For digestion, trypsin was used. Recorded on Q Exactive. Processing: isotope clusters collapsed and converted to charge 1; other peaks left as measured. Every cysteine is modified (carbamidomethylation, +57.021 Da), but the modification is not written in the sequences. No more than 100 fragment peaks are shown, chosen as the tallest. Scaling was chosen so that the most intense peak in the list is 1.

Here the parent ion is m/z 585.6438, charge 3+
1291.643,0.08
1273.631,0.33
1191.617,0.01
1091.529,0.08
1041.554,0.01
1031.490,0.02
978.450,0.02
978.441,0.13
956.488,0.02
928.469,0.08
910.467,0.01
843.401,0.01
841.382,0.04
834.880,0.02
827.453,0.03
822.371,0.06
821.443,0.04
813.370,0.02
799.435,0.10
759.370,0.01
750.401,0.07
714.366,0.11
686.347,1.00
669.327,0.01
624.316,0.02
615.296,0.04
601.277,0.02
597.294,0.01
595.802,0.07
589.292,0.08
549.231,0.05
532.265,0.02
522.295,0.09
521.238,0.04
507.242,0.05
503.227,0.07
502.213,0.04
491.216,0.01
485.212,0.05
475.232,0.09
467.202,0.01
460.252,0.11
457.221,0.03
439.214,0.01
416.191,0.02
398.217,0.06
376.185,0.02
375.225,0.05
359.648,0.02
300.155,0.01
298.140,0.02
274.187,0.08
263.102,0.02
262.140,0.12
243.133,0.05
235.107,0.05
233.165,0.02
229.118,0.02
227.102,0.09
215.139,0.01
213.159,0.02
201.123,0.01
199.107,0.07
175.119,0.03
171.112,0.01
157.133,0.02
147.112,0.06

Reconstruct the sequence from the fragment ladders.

Precursor neutral mass is 1753.910 Da (m/z 585.6438, charge state 3+).

y-ion ladder, read starting at the C-terminus, from H2O plus a proton (19.018):
y1 175.119: +156.101 = R
y2 274.187: +99.068 = V
y? 460.252: +186.065 = a gap (could be W, or A + D, or E + G, in either order)
y? 589.292: +129.040 = E
y? 686.347: +97.055 = P
y? 799.435: +113.088 = L/I
y? 928.469: +129.034 = E
y? 1041.554: +113.085 = L/I
From the last y ion to the intact peptide (MH+): 713.36 = an unread stretch

b ions in order from the N-terminus, measured from a proton (1.007):
b2 171.112: +170.105 = a gap (could be A + V, or G + L/I, in either order)
b3 300.155: +129.043 = E
b5 502.213: +202.058 = a gap (could be A + M, or D + S, in either order)
b6 615.296: +113.083 = L/I
b7 714.366: +99.070 = V
b8 827.453: +113.087 = L/I
b9 956.488: +129.035 = E

Reading, N- to C-terminus: [170.105]E[202.058]LVLELPE[186.065]VR (unresolved stretches are given as masses). I and L are not distinguished.

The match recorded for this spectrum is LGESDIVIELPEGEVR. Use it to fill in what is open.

LG accounts for the 170.105 gap (calc. 170.106).
SD accounts for the 202.058 gap (calc. 202.059).
GE accounts for the 186.065 gap (calc. 186.064).
Its calculated mass is 1753.910 Da, and the precursor gives 1753.910.

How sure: 0.99
Fragment ions:
  171.112 b2
  175.119 y1
  199.107 internal PE-CO
  201.123 internal DI-CO
  213.159 internal IV
  215.139 internal IE-CO
  227.102 internal PE
  229.118 internal DI
  243.133 internal IE
  274.187 y2
  300.155 b3
  460.252 y4
  502.213 b5
  589.292 y5
  597.294 b6-H2O
  615.296 b6
  669.327 y6-NH3
  686.347 y6
  714.366 b7
  799.435 y7
  827.453 b8
  910.467 y8-H2O
  928.469 y8
  956.488 b9
  1041.554 y9